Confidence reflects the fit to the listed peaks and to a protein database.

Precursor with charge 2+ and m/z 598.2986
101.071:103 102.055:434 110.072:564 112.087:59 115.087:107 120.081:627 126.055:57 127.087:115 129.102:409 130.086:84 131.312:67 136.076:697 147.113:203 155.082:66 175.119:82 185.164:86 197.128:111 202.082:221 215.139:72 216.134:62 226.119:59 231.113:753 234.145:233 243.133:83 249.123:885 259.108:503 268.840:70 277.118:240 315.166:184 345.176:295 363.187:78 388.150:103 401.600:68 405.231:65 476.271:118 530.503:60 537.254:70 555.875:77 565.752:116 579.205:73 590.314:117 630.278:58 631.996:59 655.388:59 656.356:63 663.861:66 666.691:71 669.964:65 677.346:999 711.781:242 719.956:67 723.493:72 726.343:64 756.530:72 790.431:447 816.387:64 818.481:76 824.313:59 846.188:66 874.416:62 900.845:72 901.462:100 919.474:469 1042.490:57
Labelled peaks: 147.113 [y1+ +K], 234.145 [y2+ +S], 363.187 [y3+ +Q[Deamidated]], 476.271 [y4+ +L], 590.314 [y5+ +N], 677.346 [y6+ +S], 790.431 [y7+ +I], 919.474 [y8+ +E], 277.118 [b2+ +EF], 129.102 [y1-H2O+], 130.086 [y1-NH3+], 216.134 [y2-H2O+], 345.176 [y3-H2O+], 901.462 [y8-H2O+], 259.108 [b2-H2O+], 388.150 [b3-H2O+], 102.055 [a1+], 249.123 [a2+], 202.082 [int SN], 215.139 [int EI-CO], 243.133 [int EI], 315.166 [int ISN], 120.081 [immonium F]
Match: EFEISNLQ[Deamidated]SK
P(correct): 98%
Mods: deamidation on Q8; Theoretical neutral mass: 1194.5768 Da; Mass error: +4.9 ppm; Share of listed intensity explained: 59%; Backbone bonds with an ion: 8 of 9; Protein match: Myosin-2 (MYH2, Q9UKX2); Position in protein: 1090-1099

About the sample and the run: Species: Homo sapiens. Recorded for this sample: strain: HEK293; material: cells; fraction: 05. Enzyme used for proteolysis: trypsin. Precursor fragmentation: HCD.